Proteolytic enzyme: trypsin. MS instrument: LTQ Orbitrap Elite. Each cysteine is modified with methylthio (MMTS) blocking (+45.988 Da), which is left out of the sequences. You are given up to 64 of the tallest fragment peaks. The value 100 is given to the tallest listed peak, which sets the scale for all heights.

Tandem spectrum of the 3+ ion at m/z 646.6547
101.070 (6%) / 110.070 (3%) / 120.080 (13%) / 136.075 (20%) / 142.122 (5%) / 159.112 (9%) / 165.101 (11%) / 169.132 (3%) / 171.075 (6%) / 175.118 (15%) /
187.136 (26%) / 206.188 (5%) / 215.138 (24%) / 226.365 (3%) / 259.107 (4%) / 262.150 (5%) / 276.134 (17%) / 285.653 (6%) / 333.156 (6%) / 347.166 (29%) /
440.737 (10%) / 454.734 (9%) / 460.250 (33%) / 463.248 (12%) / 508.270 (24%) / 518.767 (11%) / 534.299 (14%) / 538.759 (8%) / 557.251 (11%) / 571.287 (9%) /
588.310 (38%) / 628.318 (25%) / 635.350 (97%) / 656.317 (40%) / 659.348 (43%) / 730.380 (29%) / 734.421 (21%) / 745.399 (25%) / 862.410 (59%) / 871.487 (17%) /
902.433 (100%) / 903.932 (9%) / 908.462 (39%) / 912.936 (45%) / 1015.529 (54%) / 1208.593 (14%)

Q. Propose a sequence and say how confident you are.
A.
#1 LTYRPNYQGDAAQIGDR - very high, 99%

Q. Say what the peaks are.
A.
| m/z | ion |
|---|---|
| 175.118 | y1 |
| 347.166 | y3 |
| 460.250 | y4 |
| 588.310 | y5 |
| 659.348 | y6 |
| 730.380 | y7 |
| 902.433 | y9 |
| 862.410 | y15(2+) |
| 912.936 | y16(2+) |
| 215.138 | b2 |
| 534.299 | b4 |
| 745.399 | b6 |
| 908.462 | b7 |
| 454.734 | b7(2+) |
| 518.767 | b8(2+) |
| 571.287 | y5-NH3 |
| 285.653 | y5-H2O(2+) |
| 903.932 | y16-H2O(2+) |
| 538.759 | b9-NH3(2+) |
| 101.070 | imm. Q |
| 136.075 | imm. Y |

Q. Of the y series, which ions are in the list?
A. y1, y3, y4, y5, y6, y7, y9, y15 and y16.